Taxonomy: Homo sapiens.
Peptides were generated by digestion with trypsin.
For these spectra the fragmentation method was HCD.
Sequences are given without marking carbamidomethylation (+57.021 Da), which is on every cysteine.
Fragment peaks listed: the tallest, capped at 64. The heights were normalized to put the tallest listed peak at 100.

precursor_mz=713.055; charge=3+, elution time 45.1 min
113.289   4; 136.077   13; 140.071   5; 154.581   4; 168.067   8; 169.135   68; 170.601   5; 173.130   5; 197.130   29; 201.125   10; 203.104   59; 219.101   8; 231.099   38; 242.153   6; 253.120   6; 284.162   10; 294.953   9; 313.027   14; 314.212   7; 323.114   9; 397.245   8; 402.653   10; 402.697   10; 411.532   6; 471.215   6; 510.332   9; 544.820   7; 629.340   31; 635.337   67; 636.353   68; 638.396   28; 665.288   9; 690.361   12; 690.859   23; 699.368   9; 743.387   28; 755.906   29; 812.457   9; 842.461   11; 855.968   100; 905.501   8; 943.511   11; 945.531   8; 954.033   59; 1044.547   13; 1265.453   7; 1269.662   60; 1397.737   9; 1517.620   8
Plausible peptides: {"TEPVSILQPQTTVN[Deamidated]PDRIK": "90%"}
Chemical formula: C93H157N25O32
Theoretical neutral mass: 2136.1426 Da
Neutral mass: 2136.143 Da
Annotated peaks: y(15)(2+) 855.968, y(17)(3+) 636.353, y(11)(2+) 635.337, y(11) 1269.662, a(2) 203.104, y(17)(2+) 954.033, b(2) 231.099, y(13)(2+) 755.906, y(6) 743.387, y(12)-17(2+) 690.859, y(9) 1044.547, y(12)-18(2+) 690.361, y(7) 842.461, y(8) 943.511, y(14)(2+) 812.457, y(12)(2+) 699.368, y(12) 1397.737, y(17)-17(2+) 945.531, y(16)(2+) 905.501